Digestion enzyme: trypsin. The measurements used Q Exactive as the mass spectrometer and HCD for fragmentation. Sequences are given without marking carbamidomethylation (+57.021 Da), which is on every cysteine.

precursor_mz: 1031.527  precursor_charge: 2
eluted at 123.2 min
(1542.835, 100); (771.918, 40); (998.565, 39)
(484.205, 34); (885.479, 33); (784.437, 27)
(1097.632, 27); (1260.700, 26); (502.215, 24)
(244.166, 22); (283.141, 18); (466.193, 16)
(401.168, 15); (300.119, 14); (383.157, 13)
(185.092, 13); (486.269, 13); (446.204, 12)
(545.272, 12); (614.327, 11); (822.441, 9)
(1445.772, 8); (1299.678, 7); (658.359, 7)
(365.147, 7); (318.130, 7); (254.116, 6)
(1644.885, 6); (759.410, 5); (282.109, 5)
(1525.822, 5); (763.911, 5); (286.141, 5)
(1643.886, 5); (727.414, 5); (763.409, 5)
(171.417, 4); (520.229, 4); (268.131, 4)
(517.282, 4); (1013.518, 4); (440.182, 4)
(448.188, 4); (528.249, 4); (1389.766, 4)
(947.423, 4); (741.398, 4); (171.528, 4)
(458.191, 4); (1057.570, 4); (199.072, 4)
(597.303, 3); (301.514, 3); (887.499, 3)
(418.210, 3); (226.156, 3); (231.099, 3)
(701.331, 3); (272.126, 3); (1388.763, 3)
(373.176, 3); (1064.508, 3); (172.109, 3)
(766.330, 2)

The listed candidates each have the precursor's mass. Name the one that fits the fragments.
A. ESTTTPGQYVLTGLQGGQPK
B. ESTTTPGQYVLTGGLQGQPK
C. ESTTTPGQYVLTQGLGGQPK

It is A, ESTTTPGQYVLTGLQGGQPK. Counting the matched b and y ions gives 18 for A, 16 for B and 16 for C.

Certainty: 99%
Labelled peaks:
y15: 1542.84
y15++: 771.92
y10: 998.57
y9: 885.48
y8: 784.44
y11: 1097.63
y12: 1260.70
b5-H2O: 502.22
y2: 244.17
int. PGQ: 283.14
b4-H2O: 401.17
b3-H2O: 300.12
y5: 486.27
int. PGQY: 446.20
int. PGQYV: 545.27
y6: 614.33
y16++: 822.44
y14: 1445.77
int. PGQYVL: 658.36
b3: 318.13
y16 13C: 1644.89
y15-NH3: 1525.82
y15-NH3++ 13C: 763.91
y16: 1643.89
y7: 727.41
y15-NH3++: 763.41
b5: 520.23
y13 13C: 1389.77
b9-H2O: 947.42
b2-H2O: 199.07
y6-NH3: 597.30
y2-H2O: 226.16
y13: 1388.76
b10: 1064.51